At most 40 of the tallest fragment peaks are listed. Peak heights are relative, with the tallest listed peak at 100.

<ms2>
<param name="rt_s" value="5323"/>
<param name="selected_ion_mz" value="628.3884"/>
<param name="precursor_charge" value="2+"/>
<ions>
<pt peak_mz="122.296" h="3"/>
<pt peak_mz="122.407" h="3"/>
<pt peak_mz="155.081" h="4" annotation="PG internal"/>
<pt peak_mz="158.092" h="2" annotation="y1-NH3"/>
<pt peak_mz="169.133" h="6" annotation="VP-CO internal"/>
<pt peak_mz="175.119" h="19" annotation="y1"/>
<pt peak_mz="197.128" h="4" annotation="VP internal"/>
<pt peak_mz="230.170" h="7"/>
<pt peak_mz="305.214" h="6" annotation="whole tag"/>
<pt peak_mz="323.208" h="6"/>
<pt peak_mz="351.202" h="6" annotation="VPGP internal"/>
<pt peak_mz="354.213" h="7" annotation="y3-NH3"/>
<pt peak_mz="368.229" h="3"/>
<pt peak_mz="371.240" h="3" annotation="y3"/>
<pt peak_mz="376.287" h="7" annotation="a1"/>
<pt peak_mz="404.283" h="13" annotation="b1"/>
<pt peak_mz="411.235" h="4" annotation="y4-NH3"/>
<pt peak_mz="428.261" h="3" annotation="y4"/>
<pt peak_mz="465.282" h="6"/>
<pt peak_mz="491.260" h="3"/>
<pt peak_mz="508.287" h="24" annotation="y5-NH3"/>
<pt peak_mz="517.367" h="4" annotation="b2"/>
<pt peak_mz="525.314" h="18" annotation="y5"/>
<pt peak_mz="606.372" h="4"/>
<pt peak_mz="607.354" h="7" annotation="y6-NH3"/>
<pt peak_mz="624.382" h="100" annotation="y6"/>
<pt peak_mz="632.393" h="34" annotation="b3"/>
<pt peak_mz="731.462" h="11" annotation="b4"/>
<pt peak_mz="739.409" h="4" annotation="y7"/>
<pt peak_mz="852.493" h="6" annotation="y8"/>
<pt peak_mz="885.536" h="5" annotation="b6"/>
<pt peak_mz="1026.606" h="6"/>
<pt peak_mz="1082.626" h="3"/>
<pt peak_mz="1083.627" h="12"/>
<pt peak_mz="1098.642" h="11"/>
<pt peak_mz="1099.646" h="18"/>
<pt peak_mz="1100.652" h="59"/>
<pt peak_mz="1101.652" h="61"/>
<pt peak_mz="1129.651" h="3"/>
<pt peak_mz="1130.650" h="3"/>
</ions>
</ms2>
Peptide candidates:
#1 [+304.2071]-VIDVPGPVR	very high, 99%
Modified residues: a TMTpro tag on the N-terminus
Molecular formula: C51[13C]7H99N13[15N]2O15
Calculated monoisotopic mass: 1254.7621 Da
Precursor error: +0.1 ppm
Matched intensity: 58%
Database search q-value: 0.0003
Neutral mass: 1254.762 Da
Residues whose order the peaks leave open: P7-V8

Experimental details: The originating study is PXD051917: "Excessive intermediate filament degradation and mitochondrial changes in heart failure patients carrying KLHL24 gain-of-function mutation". The sample originates from Homo sapiens. Proteins were cut into peptides with trypsin. MS instrument: Orbitrap Exploris 480 | fragmentation: HCD.